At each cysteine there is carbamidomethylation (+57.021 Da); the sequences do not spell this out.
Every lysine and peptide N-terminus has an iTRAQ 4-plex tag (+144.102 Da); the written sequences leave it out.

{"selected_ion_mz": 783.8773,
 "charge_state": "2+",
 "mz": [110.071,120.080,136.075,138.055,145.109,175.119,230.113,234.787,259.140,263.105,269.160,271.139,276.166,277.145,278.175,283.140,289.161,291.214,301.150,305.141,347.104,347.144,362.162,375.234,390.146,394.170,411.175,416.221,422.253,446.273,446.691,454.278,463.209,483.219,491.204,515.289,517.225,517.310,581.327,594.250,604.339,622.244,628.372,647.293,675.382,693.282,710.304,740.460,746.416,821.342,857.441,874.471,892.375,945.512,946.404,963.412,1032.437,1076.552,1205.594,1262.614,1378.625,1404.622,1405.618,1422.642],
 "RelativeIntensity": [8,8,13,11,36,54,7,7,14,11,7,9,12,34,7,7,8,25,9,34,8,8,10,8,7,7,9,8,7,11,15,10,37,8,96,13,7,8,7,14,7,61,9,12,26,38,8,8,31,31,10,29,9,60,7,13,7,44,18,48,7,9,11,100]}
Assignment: CGEMAQAASAAVTR
Confidence in the match: very high, 99%
Lower-ranked matches: none in contention
Molecular formula: C59[13C]3H107N20[15N]O22S2
Precursor mass error: -0.7 ppm
Share of listed intensity explained: 68%
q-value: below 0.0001
Species: Mus musculus
Precursor neutral mass: 1565.740 Da
Matched peaks: whole tag (145.109), y1 (175.119), AAS internal (230.113), y2-NH3 (259.140), AQA internal (271.139), y2 (276.166), a1 (277.145), AASA internal (301.150), b1 (305.141), b2 (362.162), y3 (375.234), y4 (446.273), a3 (463.209), b3 (491.204), y5 (517.310), a4 (594.250), y6 (604.339), b4 (622.244), y7 (675.382), b5 (693.282), y8 (746.416), b6 (821.342), y9-NH3 (857.441), y9 (874.471), b7 (892.375), y10 (945.512), b8 (963.412), b9-H2O (1032.437), y11 (1076.552), y12 (1205.594), y13 (1262.614)

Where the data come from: Derived from Mus musculus. Digestion protease: trypsin. These spectra were measured on Q Exactive.